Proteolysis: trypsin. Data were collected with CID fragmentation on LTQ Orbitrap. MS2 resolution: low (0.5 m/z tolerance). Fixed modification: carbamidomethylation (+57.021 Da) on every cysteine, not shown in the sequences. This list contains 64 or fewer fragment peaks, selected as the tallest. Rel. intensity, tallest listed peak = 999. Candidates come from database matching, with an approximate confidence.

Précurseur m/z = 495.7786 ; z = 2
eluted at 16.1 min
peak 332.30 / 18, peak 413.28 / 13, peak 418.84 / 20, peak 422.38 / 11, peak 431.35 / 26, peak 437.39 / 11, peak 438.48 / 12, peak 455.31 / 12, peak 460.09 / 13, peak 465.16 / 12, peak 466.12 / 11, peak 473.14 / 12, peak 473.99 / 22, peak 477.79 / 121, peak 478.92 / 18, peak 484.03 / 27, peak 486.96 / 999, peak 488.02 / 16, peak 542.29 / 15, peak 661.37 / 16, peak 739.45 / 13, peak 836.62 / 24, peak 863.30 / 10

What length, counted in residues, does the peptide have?
The peptide has 9 residues.

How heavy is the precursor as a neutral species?
Using (m/z − 1.00728) × 2, the mass is 989.543 Da.

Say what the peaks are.
m/z 486.96: p-H2O^2

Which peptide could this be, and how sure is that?
ESLTEVGKK, 95%

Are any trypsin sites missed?
Missed cleavage count: 1; located after K8.